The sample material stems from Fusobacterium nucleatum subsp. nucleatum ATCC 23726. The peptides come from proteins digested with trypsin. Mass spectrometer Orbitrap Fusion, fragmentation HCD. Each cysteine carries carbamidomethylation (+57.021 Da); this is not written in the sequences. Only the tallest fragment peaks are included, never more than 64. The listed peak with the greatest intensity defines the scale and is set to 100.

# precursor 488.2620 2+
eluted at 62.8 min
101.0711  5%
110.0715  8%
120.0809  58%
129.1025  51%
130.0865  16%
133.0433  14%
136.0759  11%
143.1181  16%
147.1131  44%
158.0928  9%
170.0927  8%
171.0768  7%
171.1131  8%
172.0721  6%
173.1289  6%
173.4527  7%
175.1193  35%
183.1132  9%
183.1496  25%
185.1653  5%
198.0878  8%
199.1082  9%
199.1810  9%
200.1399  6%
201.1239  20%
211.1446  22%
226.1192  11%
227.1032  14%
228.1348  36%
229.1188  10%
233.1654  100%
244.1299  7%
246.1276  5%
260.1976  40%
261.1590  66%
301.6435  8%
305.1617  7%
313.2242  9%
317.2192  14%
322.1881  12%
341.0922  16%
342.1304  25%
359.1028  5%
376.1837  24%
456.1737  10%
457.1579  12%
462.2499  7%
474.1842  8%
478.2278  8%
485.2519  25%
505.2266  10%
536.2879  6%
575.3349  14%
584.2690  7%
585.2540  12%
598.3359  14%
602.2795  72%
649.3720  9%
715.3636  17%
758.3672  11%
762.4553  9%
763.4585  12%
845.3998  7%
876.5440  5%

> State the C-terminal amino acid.
The residue is lysine (K).

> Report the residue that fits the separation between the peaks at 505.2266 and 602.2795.
The residue mass of proline (P) is 97.0528, which matches the gap of 97.0529.

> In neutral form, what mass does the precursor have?
974.509 Da, calculated as (m/z − 1.00728) × 2.

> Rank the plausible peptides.
IFLPEDNK, 0.99

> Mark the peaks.
233.17 a2, 602.28 y5, 261.16 b2, 120.08 Imm-F, 129.10 y1-H2O, 147.11 y1, 342.13 int. PED, 183.15 int. LP-CO, 376.18 y3, 211.14 int. LP, 715.36 b6, 130.09 y1-NH3, 227.10 int. PE, 585.25 y5-NH3, 505.23 y4, 456.17 int. PEDN, 199.11 int. PE-CO, 301.64 y5++, 244.13 y2-NH3, 845.40 y7-NH3, 584.27 y5-H2O

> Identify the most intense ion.
The signal at m/z 233.1654 corresponds to a2, namely the first 2 residues (IF), charge 1+, minus CO.

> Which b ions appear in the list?
b2 and b6.

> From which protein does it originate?
MORN repeat protein (HMPREF0397_1313, D5RDM8), residues 57 to 64.